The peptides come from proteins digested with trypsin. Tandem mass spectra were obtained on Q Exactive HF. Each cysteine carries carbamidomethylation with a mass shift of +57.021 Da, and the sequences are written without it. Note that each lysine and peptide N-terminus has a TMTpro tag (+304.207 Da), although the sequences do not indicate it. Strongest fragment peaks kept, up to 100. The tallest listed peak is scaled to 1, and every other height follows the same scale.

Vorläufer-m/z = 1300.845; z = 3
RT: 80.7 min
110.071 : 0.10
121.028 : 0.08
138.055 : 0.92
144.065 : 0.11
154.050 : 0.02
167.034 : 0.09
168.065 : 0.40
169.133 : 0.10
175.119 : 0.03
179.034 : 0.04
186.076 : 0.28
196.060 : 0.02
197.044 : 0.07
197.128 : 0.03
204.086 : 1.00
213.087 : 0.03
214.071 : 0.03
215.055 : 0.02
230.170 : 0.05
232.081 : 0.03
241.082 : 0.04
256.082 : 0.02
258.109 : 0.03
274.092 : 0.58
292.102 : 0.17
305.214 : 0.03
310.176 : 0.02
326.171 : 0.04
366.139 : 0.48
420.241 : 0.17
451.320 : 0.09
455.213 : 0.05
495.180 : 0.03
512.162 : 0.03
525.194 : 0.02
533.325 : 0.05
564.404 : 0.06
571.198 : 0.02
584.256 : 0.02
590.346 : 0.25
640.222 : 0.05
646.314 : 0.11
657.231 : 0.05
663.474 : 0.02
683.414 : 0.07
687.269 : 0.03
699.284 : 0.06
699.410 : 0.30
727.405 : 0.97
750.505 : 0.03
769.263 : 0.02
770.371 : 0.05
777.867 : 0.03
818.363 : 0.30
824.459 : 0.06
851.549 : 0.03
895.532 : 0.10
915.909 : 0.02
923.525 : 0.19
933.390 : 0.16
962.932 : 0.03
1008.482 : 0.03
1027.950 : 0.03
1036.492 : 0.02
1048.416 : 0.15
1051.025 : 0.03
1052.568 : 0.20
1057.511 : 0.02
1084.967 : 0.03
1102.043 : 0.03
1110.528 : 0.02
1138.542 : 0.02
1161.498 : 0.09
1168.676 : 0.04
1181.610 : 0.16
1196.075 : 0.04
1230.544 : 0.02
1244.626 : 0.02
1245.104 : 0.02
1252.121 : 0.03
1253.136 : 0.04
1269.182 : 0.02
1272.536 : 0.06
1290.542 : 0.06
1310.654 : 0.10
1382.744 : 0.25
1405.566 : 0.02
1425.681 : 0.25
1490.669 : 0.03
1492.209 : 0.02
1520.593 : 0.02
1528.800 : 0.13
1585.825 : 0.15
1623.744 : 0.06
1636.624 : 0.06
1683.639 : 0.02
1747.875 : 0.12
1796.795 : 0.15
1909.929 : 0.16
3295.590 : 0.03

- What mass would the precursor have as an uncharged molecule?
  3899.513 Da, where the mass equals 3 times (m/z − 1.00728).

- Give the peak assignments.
  646.314 y5, 818.363 y7, 933.390 y8, 1048.416 y9, 1161.498 y10, 1290.542 y11, 1405.566 y12, 1520.593 y13, 420.241 b1, 533.325 b2, 590.346 b3, 727.405 b4, 824.459 b5, 923.525 b6, 1052.568 b7, 1181.610 b8, 1310.654 b9, 1425.681 b10, 777.867 b11 2+, 1272.536 y11-H2O, 1623.744 b12-H3PO4, 699.410 a4, 895.532 a6, 326.171 internal PVE, 455.213 internal PVEE, 584.256 internal PVEEE, 699.284 internal PVEEED, 110.071 imm(H), 305.214 whole tag

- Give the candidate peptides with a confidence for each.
    DLGHPVEEEDES[Phospho]GDQEDDDDELDDGDRDQDI [near certain]

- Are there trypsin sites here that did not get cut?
  The peptide has 1, after R27.